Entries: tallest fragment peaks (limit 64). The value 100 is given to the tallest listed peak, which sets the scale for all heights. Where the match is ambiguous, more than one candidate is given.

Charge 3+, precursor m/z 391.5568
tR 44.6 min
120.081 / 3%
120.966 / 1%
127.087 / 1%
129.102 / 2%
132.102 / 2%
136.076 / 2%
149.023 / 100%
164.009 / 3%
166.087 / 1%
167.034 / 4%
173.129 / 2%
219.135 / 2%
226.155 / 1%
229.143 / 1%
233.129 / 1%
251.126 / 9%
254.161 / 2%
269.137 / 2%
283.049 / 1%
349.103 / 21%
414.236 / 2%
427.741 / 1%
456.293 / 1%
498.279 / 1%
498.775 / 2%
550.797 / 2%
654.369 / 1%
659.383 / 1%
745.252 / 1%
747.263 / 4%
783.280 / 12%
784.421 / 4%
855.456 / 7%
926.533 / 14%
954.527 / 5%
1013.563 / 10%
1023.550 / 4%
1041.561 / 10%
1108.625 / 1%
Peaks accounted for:
y1+ +L: 132.102
y2+ +S: 219.135
y6+: 659.383
b2+ +RP: 254.161
b6+: 784.421
b7+ +A: 855.456
b8+ +V: 954.527
b9+ +S: 1041.561
b9-H2O+: 1023.550
a8+: 926.533
a9+: 1013.563
imm(Y): 136.076
What it could be:
1) RPPYNRAVSL, very strong, 99%
Mods: none; Chemical formula: C52H85N17O14; Monoisotopic mass: 1171.6462 Da; Precursor mass error: +2.0 ppm; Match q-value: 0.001; Observed mass: 1171.649 Da

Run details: Sample organism: Homo sapiens. Frozen tumour tissue was homogenised and lysed in CHAPS. MHC I complexes were immunoprecipitated with W6/32, eluted with acid and peptides desalted on C18 stage tips. Runs used a nanoLC Aurora 25 cm C18 column with a 106 min gradient on an Orbitrap Ascend in DDA mode. Recorded for this sample: material: primary tumor tissue (colon); clinical group: colorectal adenocarcinoma; extract: HLA class I peptides (W6/32 immunoprecipitation). The peptides were measured without protease digestion. Instrument used: Orbitrap Ascend.